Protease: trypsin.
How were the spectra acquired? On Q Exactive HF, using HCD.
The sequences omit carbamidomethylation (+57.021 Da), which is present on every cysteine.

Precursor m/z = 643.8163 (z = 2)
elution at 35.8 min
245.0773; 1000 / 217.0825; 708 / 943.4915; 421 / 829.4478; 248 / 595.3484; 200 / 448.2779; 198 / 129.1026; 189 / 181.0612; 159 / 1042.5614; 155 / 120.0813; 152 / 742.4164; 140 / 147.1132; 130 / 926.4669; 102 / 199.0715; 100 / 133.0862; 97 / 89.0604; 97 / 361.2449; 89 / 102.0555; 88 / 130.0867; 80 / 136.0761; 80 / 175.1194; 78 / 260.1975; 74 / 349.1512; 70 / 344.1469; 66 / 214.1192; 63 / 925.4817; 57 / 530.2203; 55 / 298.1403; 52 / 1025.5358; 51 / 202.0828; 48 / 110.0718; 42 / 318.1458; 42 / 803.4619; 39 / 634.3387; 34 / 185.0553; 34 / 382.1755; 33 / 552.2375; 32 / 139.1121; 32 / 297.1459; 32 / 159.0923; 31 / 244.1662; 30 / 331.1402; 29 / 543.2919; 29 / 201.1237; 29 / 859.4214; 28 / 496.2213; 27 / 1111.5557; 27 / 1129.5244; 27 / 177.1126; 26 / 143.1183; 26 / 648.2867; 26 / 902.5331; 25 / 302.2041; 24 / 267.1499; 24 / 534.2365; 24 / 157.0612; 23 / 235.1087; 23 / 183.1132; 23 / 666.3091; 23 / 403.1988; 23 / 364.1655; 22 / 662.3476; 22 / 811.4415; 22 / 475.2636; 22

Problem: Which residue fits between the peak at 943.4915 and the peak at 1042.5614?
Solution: The residue mass of valine (V) is 99.0684, which matches the gap of 99.0699.

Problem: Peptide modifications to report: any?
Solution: The answer is no.

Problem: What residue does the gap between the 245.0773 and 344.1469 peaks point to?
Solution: Gap: 99.0696 | Match: valine (V) | Residue mass: 99.0684

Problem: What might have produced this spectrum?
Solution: DEVNSFFSTLK - confident

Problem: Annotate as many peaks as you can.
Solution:
* 102.0555 = immonium E
* 120.0813 = immonium F
* 129.1026 = y1-H2O
* 130.0867 = y1-NH3
* 147.1132 = y1
* 202.0828 = internal-NS
* 214.1192 = internal-VN
* 217.0825 = a2
* 235.1087 = internal-SF
* 245.0773 = b2
* 260.1975 = y2
* 331.1402 = internal-NSF-H2O
* 344.1469 = b3
* 349.1512 = internal-NSF
* 361.2449 = y3
* 364.1655 = internal-SFF-H2O
* 382.1755 = internal-SFF
* 448.2779 = y4
* 496.2213 = internal-NSFF
* 595.3484 = y5
* 742.4164 = y6
* 811.4415 = y7-H2O
* 829.4478 = y7
* 925.4817 = y8-H2O
* 926.4669 = y8-NH3
* 943.4915 = y8
* 1025.5358 = y9-NH3
* 1042.5614 = y9

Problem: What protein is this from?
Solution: Apolipoprotein A-IV (APOA4, A0A452S0P4, Ursus americanus), residues 349 to 359; the same sequence is also encoded elsewhere (other genes: 1).

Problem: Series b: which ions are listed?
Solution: b2 and b3.

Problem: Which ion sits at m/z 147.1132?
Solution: At m/z 147.1132: y1, corresponding to the last residue (K), charge 1+.